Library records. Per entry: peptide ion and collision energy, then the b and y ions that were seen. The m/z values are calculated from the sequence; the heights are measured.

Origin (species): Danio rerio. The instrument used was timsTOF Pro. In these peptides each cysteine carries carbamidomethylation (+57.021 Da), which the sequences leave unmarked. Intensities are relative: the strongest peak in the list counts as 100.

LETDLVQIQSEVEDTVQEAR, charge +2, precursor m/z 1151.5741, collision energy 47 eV
799.420/100% (b7)
671.361/94% (b6)
1262.586/94% (y11)
503.257/85% (y4)
243.134/82% (b2)
947.443/81% (y8)
818.400/76% (y7)
1046.511/71% (y9)
1040.562/69% (b9)
1175.554/69% (y10)
344.182/66% (b3)
572.293/56% (b5)
703.373/55% (y6)
375.199/50% (y3)
1127.594/42% (b10)
912.504/37% (b8)
459.209/35% (b4)
1390.645/32% (y12)
602.326/16% (y5)
1355.705/16% (b12)
1484.748/15% (b13)

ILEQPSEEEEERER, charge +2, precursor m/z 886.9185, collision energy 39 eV
484.277/100% (b4)
589.305/71% (y4)
356.218/68% (b3)
926.447/68% (b8)
1289.560/49% (y10)
460.263/44% (y3)
718.348/34% (y5)
976.433/15% (y7)

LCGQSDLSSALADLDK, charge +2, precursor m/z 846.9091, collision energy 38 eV
262.140/100% (y2)
375.224/86% (y3)
331.143/84% (b3)
919.473/70% (y9)
490.251/64% (y4)
832.441/62% (y8)
674.372/59% (y6)
948.409/59% (b9)
546.234/55% (b5)
459.202/46% (b4)
745.409/39% (y7)
1234.616/38% (y12)
1032.557/34% (y10)
561.288/23% (y5)
861.377/23% (b8)
661.261/18% (b6)
774.345/16% (b7)
1147.584/16% (y11)

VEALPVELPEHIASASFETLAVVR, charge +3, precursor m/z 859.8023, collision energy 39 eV
300.155/100% (b3)
229.118/19% (b2)
863.960/14% (y16++)
413.239/13% (b4)
985.023/6% (y18++)
1034.557/6% (y19++)
510.292/6% (b5)
467.771/5% (y8++)
511.287/5% (y9++)
750.912/5% (y14++)
920.502/5% (y17++)
444.293/5% (y4)
658.425/4% (y6)
787.467/4% (y7)
373.256/4% (y3)
557.377/4% (y5)
1250.674/4% (y12)
274.187/4% (y2)
394.237/3% (y7++)
607.824/3% (b11++)
1092.605/3% (y10)
1175.144/3% (y22++)
1139.626/3% (y21++)
1011.015/3% (b19++)
815.433/2% (y15++)
1239.666/2% (y23++)
590.322/2% (y11++)
738.403/2% (b7)
934.536/2% (y8)
1179.637/2% (y11)
1021.568/2% (y9)
1083.084/2% (y20++)
1103.076/2% (b21++)
682.383/2% (y13++)
546.806/2% (y10++)
822.436/2% (b16++)
1500.817/1% (y14)
699.885/1% (b13++)
664.366/1% (b12++)
609.361/1% (b6)
743.401/1% (b14++)
1214.642/1% (b11)
778.920/1% (b15++)
851.487/1% (b8)
1363.758/1% (y13)

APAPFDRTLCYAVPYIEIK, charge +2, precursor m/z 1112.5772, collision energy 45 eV
502.324/100% (y4)
260.197/84% (y2)
389.239/83% (y3)
762.440/38% (y6)
932.545/16% (y8)
665.387/14% (y5)
755.383/14% (b7)
1625.872/14% (y13)

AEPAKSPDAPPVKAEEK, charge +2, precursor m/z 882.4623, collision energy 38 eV
584.304/100% (b6)
497.272/58% (b5)
800.451/57% (y7)
681.357/52% (b7)
369.177/44% (b4)
867.421/36% (b9)
1563.838/30% (y15)
1180.621/28% (y11)
897.504/27% (y8)
604.330/26% (y5)
476.235/24% (y4)
298.140/22% (b3)
1267.653/16% (y12)
1160.595/11% (b12)
405.198/10% (y3)
796.384/10% (b8)

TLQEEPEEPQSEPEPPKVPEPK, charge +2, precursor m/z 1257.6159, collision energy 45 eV
569.329/100% (y5)
343.198/88% (b3)
601.283/51% (b5)
244.166/48% (y2)
472.240/40% (b4)
891.530/33% (y8)
827.378/31% (b7)
956.421/31% (b8)
470.261/30% (y4)
794.477/18% (y7)
698.336/13% (b6)
1117.625/13% (y10)

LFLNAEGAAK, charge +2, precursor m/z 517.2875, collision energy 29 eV
773.415/100% (y8)
660.331/71% (y7)
475.251/67% (y5)
261.160/44% (b2)
346.208/34% (y4)
546.288/34% (y6)
218.150/31% (y2)
920.484/31% (y9)
289.187/20% (y3)
488.287/14% (b4)
559.324/8% (b5)
374.244/4% (b3)

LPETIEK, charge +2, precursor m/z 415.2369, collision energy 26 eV
619.330/100% (y5)
441.234/65% (b4)
276.155/49% (y2)
554.318/49% (b5)
490.287/48% (y4)
716.383/45% (y6)
389.239/22% (y3)

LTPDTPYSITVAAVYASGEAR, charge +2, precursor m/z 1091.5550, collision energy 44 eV
528.266/100% (b5)
1093.564/69% (y11)
432.220/59% (y4)
753.353/59% (y7)
427.219/53% (b4)
1089.546/50% (b10)
519.252/48% (y5)
994.495/44% (y10)
852.421/42% (y8)
1394.727/37% (y14)
923.458/35% (y9)
590.289/33% (y6)
1194.611/31% (y12)
1188.615/27% (b11)
988.499/25% (b9)
375.199/22% (y3)
875.415/20% (b8)
1259.652/11% (b12)
1307.695/11% (y13)
1557.791/11% (y15)
788.383/10% (b7)
625.319/9% (b6)

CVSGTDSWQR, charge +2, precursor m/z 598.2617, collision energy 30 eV
936.417/100% (y8)
576.289/41% (y4)
489.257/21% (y3)
260.106/20% (b2)
347.138/19% (b3)
792.363/14% (y6)
1035.485/12% (y9)
691.316/5% (y5)
849.385/5% (y7)

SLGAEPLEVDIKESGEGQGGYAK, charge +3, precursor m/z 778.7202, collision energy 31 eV
938.968/100% (y18++)
719.844/57% (y14++)
833.900/56% (y16++)
977.474/54% (b20++)
381.213/48% (y3)
662.331/46% (y13++)
495.256/44% (y5)
1003.489/44% (y19++)
458.225/34% (b5)
258.145/31% (b3)
1059.005/31% (b21++)
1039.008/27% (y20++)
866.400/20% (y9)
809.379/18% (y8)
555.277/15% (b6)
668.361/15% (b7)
896.472/8% (b9)
769.378/7% (y15++)
1067.519/7% (y21++)